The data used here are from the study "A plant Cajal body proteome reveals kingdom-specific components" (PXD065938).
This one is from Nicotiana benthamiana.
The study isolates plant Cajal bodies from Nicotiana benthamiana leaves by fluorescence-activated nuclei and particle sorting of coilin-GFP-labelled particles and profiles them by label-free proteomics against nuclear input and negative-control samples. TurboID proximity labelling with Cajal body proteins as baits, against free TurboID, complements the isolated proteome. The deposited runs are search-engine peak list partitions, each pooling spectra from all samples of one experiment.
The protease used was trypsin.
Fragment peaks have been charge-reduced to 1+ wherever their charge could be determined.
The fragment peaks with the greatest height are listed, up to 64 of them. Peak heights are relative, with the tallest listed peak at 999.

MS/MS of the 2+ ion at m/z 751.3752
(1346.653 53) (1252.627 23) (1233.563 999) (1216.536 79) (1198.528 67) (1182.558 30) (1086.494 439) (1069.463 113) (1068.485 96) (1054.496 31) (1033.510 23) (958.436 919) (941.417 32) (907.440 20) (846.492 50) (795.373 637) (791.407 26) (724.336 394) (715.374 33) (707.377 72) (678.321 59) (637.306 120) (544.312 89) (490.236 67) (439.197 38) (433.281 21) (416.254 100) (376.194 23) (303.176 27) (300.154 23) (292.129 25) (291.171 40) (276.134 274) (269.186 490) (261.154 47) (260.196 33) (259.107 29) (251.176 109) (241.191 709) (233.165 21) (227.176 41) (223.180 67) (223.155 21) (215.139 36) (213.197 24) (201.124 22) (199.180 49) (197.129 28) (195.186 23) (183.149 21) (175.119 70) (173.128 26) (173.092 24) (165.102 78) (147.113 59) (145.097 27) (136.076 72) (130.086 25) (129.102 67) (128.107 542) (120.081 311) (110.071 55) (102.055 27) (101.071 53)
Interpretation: [Acetyl]-LIFQYASFNNSR [moderate, 80%]
Measured neutral mass: 1500.736 Da
Identified fragments:
y(1): 175.119
y(3): 376.194
y(4): 490.236
y(5): 637.306
y(6): 724.336
y(7): 795.373
y(8): 958.436
y(9): 1086.494
y(10): 1233.563
y(11): 1346.653
b(2): 269.186
b(3): 416.254
b(4): 544.312
b(5): 707.377
y(8)-NH3: 941.417
y(9)-H2O: 1068.485
y(9)-NH3: 1069.463
y(10)-NH3: 1216.536
b(2)-H2O: 251.176
a(1): 128.107
a(2): 241.191
int(FQ): 276.134
int(QY): 292.129
int(FQY): 439.197
immonium Q: 101.071
immonium F: 120.081
immonium Y: 136.076